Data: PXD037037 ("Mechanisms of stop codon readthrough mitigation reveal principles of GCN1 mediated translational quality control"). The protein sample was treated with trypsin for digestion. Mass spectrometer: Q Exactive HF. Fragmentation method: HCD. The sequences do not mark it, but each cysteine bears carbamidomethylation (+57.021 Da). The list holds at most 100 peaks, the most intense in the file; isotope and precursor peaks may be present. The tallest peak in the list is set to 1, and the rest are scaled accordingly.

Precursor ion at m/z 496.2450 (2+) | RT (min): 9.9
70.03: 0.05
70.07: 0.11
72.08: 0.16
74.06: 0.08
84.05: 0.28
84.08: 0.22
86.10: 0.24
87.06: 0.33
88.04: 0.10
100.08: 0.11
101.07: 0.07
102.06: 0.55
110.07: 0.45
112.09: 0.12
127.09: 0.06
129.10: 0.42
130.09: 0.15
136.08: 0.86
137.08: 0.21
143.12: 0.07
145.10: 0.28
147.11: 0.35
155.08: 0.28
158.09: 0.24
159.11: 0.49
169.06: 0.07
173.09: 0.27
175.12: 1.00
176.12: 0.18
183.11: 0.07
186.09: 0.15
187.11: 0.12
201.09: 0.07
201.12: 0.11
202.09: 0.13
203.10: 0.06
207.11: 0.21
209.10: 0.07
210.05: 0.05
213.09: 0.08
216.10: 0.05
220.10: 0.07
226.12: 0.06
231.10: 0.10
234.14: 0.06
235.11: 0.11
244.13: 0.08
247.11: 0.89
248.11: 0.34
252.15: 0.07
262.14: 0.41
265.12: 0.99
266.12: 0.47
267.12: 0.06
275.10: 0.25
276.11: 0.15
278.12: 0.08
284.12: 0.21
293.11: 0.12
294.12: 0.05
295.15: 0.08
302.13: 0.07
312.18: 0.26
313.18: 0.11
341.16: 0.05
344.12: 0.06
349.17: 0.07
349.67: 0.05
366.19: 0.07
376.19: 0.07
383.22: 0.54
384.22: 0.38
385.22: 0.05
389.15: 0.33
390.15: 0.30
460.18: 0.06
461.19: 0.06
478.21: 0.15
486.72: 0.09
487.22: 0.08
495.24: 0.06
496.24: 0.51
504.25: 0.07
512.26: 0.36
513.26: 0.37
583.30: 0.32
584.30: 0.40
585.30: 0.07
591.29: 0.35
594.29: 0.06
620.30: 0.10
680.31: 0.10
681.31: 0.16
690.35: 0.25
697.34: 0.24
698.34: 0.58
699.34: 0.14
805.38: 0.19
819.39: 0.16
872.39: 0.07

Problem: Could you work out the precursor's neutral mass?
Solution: Result 990.475 Da; calc: (m/z − 1.00728) × 2.

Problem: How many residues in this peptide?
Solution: A total of 9 residues.

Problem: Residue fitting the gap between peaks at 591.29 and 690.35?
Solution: Taking the difference yields 99.06, in agreement with valine (V), residue mass 99.07.

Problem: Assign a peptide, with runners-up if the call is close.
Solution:
  ATEVSQNSR (very strong, 99%)

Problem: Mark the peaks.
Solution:
| m/z | ion |
|---|---|
| 72.08 | immonium V |
| 74.06 | immonium T |
| 84.05 | immonium E-18 |
| 87.06 | immonium N |
| 101.07 | immonium Q |
| 102.06 | immonium E |
| 112.09 | immonium R-17 |
| 145.10 | a2 |
| 155.08 | b2-18 |
| 158.09 | y1-17 |
| 173.09 | b2 |
| 175.12 | y1 |
| 176.12 | y1 M+1 |
| 284.12 | b3-18 |
| 302.13 | b3 |
| 376.19 | y3 |
| 504.25 | y4 |
| 591.29 | y5 |
| 690.35 | y6 |
| 819.39 | y7 |
Probably mixed in: EYNAEAHR, 2+, precursor 495.23. Ions: b2 293.11, y2 312.18, y3 383.22, y4 512.26, y5 583.30, y6 697.34